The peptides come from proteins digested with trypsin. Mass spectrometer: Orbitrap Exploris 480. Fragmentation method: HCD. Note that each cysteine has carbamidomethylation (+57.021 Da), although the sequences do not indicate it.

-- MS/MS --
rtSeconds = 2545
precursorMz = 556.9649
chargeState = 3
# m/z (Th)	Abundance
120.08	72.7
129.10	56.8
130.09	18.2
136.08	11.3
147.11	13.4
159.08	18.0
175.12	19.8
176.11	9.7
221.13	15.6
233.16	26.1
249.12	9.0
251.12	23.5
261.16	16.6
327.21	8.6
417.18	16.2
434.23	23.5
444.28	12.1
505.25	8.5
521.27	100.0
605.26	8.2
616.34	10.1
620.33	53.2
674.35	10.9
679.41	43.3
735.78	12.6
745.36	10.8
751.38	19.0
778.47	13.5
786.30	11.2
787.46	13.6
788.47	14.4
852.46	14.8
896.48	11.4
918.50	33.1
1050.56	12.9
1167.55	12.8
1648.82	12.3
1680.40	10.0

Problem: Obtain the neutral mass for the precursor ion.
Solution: Evaluating 3 × (m/z − 1.00728) gives 1667.873 Da.

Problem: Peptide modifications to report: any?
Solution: None.

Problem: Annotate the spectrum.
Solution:
175.12	y1
434.23	y4
521.27	y5
620.33	y6
751.38	y7
1167.55	y11
261.16	b2
787.46	b7
918.50	b8
233.16	a2
159.08	int(AS)
417.18	int(PTSM)
120.08	F immonium

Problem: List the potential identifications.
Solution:
  FLLKPTSMMVSTASR, 0.99